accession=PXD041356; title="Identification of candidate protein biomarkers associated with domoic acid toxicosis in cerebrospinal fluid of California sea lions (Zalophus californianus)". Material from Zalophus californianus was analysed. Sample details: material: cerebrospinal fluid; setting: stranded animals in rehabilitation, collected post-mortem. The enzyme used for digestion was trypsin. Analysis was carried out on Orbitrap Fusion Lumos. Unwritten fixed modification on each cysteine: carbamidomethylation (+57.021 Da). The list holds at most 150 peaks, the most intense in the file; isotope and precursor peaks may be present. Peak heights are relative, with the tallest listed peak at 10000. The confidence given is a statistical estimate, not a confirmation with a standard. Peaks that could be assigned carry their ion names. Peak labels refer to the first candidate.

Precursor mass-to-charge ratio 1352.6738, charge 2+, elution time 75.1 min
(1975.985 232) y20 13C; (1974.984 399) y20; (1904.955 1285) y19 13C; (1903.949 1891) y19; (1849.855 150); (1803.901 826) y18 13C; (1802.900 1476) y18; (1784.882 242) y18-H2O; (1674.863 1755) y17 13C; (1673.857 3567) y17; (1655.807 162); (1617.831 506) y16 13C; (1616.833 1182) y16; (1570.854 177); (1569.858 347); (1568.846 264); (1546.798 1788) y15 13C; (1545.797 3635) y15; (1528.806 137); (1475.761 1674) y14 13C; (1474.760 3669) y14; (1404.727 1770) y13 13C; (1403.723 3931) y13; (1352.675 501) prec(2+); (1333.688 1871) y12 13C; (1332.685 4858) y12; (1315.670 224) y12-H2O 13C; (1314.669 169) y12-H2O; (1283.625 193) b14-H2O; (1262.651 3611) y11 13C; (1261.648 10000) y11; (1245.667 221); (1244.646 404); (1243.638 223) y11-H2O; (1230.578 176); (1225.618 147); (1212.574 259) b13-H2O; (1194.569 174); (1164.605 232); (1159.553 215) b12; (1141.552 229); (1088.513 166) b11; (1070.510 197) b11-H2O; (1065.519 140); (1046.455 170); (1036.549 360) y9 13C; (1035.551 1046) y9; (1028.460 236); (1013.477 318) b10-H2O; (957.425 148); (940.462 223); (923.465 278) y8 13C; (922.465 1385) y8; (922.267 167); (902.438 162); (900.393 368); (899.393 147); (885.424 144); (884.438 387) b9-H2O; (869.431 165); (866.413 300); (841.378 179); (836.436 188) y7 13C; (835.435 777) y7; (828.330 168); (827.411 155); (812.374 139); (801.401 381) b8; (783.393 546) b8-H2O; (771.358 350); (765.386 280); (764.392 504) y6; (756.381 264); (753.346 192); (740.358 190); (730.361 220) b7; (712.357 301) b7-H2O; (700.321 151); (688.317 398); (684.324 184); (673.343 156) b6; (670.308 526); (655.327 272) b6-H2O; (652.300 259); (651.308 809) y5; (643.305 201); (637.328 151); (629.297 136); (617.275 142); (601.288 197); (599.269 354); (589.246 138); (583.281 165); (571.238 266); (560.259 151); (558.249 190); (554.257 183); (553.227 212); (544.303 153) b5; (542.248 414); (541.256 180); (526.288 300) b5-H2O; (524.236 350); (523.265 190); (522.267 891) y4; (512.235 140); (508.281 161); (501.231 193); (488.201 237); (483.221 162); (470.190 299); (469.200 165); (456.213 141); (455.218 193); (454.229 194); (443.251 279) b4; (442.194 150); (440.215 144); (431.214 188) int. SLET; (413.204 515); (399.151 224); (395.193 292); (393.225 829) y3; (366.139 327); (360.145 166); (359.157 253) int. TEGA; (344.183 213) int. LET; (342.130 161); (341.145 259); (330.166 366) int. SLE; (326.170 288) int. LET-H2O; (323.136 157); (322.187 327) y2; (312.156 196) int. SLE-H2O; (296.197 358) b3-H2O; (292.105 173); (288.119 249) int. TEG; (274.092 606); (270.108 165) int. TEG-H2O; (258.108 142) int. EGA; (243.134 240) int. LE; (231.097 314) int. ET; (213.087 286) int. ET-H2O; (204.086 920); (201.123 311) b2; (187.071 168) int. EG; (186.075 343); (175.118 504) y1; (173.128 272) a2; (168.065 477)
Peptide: LSLETEGATEGAAAAAPELSALEEAFR
Confidence: 0.99
Alternative assignments: nothing close
Calculated monoisotopic mass: 2703.3239 Da
Mass error: +3.4 ppm
Backbone bonds with an ion: 23 of 26
Species: Zalophus californianus